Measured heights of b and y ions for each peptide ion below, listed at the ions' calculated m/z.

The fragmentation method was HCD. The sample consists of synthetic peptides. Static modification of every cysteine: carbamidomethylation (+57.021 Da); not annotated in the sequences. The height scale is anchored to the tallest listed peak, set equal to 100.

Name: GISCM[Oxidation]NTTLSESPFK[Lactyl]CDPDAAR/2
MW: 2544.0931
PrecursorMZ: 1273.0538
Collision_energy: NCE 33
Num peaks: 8
171.11 2 b2
175.12 14 y1
246.16 4 y2
258.14 2 b3
317.19 31 y3
432.22 2 y4
529.27 100 y5
644.30 9 y6

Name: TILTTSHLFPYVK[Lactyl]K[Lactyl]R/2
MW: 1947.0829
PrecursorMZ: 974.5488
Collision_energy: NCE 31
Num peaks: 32
175.12 33 y1
215.14 56 b2
328.22 11 b3
375.24 19 y2
429.27 5 b4
530.32 1 b5
541.31 5 y7^2+
556.31 2 b10^2+
575.35 12 y3
617.35 3 b6
637.84 1 b11^2+
666.38 7 y9^2+
674.42 7 y4
709.89 1 y10^2+
754.41 17 b7
760.42 3 y11^2+
810.94 9 y12^2+
837.48 8 y5
867.48 26 y13^2+
867.49 26 b8
934.54 100 y6
1014.56 17 b9
1081.60 71 y7
1194.69 31 y8
1274.68 1 b11
1331.75 12 y9
1373.75 3 b12
1418.78 17 y10
1519.83 6 y11
1573.86 1 b13
1620.87 11 y12
1733.96 1 y13

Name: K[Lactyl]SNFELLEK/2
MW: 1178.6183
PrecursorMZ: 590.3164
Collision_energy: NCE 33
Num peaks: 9
147.11 100 y1
276.16 39 y2
389.24 11 y3
631.37 8 y5
678.31 19 b5
791.39 95 b6
892.48 7 y7
904.48 92 b7
1033.52 90 b8

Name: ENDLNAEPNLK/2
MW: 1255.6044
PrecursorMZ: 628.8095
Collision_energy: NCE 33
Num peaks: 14
147.11 8 y1
244.09 6 b2
260.20 8 y2
359.12 16 b3
374.24 5 y3
393.21 1 y7^2+
471.29 100 y4
472.20 2 b4
600.34 13 y5
657.28 1 b6
671.37 32 y6
785.42 52 y7
898.50 14 y8
1013.53 11 y9